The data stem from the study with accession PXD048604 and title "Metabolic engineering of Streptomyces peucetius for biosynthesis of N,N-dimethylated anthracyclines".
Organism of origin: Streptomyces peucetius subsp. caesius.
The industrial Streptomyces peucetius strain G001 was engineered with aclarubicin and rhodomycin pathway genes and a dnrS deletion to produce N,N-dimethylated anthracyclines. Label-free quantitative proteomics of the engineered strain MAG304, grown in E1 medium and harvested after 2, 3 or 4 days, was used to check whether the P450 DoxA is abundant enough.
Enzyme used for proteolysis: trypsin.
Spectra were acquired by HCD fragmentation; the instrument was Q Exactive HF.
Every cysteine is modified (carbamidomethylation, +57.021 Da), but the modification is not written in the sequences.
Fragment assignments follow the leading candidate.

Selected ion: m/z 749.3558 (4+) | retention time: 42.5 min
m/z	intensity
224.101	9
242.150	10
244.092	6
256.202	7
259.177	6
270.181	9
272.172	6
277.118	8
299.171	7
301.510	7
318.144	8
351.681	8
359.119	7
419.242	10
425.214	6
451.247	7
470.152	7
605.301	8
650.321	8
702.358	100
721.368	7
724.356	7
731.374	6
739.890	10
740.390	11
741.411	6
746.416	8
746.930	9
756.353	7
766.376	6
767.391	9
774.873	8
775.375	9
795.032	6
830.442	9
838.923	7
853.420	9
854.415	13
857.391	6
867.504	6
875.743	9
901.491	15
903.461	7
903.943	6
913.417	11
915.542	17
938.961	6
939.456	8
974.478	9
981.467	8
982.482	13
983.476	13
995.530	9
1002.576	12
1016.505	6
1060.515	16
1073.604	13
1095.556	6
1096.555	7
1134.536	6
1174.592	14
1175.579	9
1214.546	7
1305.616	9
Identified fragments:
272.17  y2
419.24  y3
605.30  y5
702.36  y6
351.68  y6(2+)
830.44  y7
901.49  y8
451.25  y8(2+)
1016.51  y9
1174.59  y11
1305.62  y12
724.36  y14(2+)
774.87  y15(2+)
838.92  y16(2+)
903.46  y17(2+)
938.96  y18(2+)
974.48  y19(2+)
1060.52  y21(2+)
756.35  y22(3+)
875.74  y26(3+)
242.15  b3
766.38  y15-NH3(2+)
857.39  b9-H2O
244.09  int. GGE
277.12  int. EF
299.17  int. VAQ
359.12  int. GGED
775.38  y15(2+) M+1
939.46  y18(2+) M+1
Putative peptide: AVAQGGEDFGDAAEKTAAMGTDAKPGEFPR - 99%
Modifications: none
Chemical formula: C127H196N36O46S
Calculated mass: 2993.3825 Da
Precursor mass error: +3.9 ppm
Share of listed intensity explained: 52%
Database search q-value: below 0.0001
Precursor neutral mass: 2993.394 Da
Residues the ladder does not order: A1-A3, G5-D8, G10-D11, G20-T21, G26-E27, P29-R30